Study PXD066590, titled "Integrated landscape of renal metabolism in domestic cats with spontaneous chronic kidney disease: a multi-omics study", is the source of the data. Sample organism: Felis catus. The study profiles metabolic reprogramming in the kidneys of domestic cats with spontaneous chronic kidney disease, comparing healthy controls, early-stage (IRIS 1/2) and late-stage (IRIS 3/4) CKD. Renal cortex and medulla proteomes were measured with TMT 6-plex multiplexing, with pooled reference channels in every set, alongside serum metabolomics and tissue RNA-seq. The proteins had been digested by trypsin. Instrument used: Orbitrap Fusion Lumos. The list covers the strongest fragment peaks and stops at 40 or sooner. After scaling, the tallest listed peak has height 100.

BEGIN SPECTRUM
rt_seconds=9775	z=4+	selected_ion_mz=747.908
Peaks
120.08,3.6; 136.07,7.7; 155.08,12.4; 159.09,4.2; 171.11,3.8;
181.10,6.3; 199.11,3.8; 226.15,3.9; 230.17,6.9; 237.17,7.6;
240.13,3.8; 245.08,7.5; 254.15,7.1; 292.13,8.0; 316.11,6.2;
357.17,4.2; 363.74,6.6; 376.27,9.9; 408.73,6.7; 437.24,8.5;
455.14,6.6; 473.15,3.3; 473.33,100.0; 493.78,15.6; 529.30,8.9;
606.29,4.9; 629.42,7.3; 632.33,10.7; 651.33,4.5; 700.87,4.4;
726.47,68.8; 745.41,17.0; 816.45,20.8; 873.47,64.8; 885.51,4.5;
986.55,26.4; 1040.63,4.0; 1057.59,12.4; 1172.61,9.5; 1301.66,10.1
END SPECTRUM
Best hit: (tmt)-IC(cam)ELAGLADEVASVYQSNLPGVPK(tmt)
P(correct): 99%
PTMs: a TMT 6/10/11-plex tag on the N-terminus, carbamidomethylation on C2 and a TMT 6/10/11-plex tag on K24; Theoretical neutral mass: 2987.6044 Da; Matched intensity: 82%; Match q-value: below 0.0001; From protein: Caspase recruitment domain-containing protein (MAVS, A0ABI8AKZ1); Location: 217-240; Protein's organism: Felis catus; Precursor neutral mass: 2987.603 Da
Peak identities: 376.27 [y1], 473.33 [y2], 237.17 [y2(2+)], 629.42 [y4], 726.47 [y5], 363.74 [y5(2+)], 1040.63 [y8], 632.33 [b3], 745.41 [b4], 816.45 [b5], 873.47 [b6], 986.55 [b7], 1057.59 [b8], 1172.61 [b9], 1301.66 [b10], 155.08 [int(PG)], 171.11 [int(GL)], 245.08 [int(DE)], 254.15 [int(PGV)], 292.13 [int(YQ)], 316.11 [int(ADE)], 357.17 [int(GLAD)], 136.07 [imm(Y)], 230.17 [tag ion]